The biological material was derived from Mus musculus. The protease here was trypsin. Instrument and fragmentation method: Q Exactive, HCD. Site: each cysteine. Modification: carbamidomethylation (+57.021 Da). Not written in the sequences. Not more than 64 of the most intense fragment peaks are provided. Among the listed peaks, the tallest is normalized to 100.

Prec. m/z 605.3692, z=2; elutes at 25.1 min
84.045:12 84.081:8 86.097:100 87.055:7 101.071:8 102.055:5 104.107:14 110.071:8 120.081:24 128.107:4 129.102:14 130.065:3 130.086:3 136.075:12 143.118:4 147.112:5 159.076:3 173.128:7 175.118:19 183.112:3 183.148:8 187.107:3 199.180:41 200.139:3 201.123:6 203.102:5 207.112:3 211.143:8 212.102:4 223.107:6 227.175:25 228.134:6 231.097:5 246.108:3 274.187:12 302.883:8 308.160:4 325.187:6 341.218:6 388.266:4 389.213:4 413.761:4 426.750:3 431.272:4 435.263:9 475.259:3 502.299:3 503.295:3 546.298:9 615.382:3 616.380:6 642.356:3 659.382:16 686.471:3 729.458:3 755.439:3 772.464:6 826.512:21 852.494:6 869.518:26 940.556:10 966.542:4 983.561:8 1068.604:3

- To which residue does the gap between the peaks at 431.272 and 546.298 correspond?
  It works out to 115.026, which fits aspartate (D) (residue mass 115.027).

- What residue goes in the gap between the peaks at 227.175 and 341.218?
  Difference 114.043, in line with asparagine (N) (residue mass 114.043).

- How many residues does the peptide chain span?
  10 amino acid residues.

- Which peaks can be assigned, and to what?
  imm. L/I	86.097
imm. N	87.055
y1	175.118
internal PL-CO	183.148
a2	199.180
internal LN-CO	200.139
internal PL	211.143
internal NP	212.102
b2	227.175
internal LN	228.134
y2	274.187
internal LNP	325.187
b3	341.218
y7-NH3++	426.750
y3	431.272
y7++	435.263
y4	546.298
y5-NH3	642.356
y5	659.382
y6-NH3	755.439
y6	772.464
y7-NH3	852.494
y7	869.518
y8-NH3	966.542
y8	983.561

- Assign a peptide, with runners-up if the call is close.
  ILNPLLDR[+0.9840]VR (confidence 90%)